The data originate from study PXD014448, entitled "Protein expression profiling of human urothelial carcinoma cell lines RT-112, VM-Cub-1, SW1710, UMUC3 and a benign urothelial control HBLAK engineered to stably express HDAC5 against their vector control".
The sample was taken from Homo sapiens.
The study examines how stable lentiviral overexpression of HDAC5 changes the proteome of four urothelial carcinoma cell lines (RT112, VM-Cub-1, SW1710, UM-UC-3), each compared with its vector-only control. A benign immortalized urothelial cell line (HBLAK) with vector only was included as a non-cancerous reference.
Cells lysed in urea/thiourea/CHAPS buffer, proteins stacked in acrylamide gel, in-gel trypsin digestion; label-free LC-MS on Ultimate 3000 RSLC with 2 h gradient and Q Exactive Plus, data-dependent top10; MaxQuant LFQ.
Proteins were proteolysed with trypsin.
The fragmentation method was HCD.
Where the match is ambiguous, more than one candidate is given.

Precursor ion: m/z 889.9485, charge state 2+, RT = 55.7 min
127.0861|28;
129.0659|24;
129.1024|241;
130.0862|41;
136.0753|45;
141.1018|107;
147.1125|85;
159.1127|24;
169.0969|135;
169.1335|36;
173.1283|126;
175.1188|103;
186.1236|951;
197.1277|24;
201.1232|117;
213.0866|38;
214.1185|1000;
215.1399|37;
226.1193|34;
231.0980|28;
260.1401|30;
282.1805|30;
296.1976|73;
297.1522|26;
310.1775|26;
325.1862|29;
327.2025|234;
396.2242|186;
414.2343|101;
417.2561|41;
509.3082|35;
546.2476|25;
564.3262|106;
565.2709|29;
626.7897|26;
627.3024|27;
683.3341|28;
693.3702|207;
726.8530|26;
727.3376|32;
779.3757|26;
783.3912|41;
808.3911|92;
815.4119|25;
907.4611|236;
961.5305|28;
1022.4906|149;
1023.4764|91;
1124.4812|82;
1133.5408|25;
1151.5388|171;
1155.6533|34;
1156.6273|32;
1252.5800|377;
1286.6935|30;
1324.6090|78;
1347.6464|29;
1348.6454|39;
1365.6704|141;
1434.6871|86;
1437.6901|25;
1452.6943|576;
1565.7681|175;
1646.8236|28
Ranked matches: {"NVISLTEDVDEFRNK": "99%"}
Elemental formula: C76H123N21O28
Theoretical neutral mass: 1777.8846 Da
Error: -1.2 ppm
Share of listed intensity explained: 82%
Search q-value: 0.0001
Order taken from the database: N1-V2, R13-N14
Assigned peaks: 147.11 y1; 417.26 y3; 564.33 y4; 693.37 y5; 808.39 y6; 907.46 y7; 1022.49 y8; 1151.54 y9; 1252.58 y10; 626.79 y10²⁺; 1365.67 y11; 683.33 y11²⁺; 1452.69 y12; 726.85 y12²⁺; 1565.77 y13; 783.39 y13²⁺; 214.12 b2; 327.20 b3; 414.23 b4; 129.10 y1-H2O; 130.09 y1-NH3; 1347.65 y11-H2O; 1348.65 y11-NH3; 1434.69 y12-H2O; 1646.82 y14-H2O; 310.18 b3-NH3; 396.22 b4-H2O; 509.31 b5-H2O; 186.12 a2; 173.13 int(IS-CO); 197.13 int(LT-H2O); 201.12 int(IS); 213.09 int(TE-H2O); 215.14 int(LT); 231.10 int(TE)